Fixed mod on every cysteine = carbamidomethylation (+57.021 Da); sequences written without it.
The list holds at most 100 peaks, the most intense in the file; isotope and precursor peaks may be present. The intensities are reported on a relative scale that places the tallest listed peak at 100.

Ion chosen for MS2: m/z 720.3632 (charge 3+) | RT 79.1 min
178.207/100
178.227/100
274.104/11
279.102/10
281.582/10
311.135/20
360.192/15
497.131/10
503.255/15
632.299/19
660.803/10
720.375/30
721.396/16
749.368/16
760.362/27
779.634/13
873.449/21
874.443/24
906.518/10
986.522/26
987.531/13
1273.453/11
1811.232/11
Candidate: EGSMIDANLK[+114.0429]LLQEAEQR - 0.90
PTMs: a diglycine remnant of ubiquitin on K10 | Elemental formula: C89H151N27O33S | Monoisotopic mass: 2158.0688 Da | Mass error: -0.5 ppm | Matched intensity: 24% | Protein match: Conserved oligomeric Golgi complex subunit 4 (COG4, Q9H9E3) | Protein's organism: Homo sapiens | Order not shown by the fragments: E1-S3, M4-K10, A15-R18
Marked peaks: b3 = 274.104, y4 = 503.255, y5 = 632.299, y6 = 760.362, y7 = 873.449, y8 = 986.522, y8+i = 987.531

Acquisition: Taxon: Homo sapiens. Recorded for this sample: strain: HEK293T; material: cells; genotype: mysterin wild type overexpression; extract: K-ε-GG ubiquitin remnant peptide enrichment. Proteins were digested with trypsin. Precursors were fragmented using HCD; instrument: Orbitrap Fusion Lumos.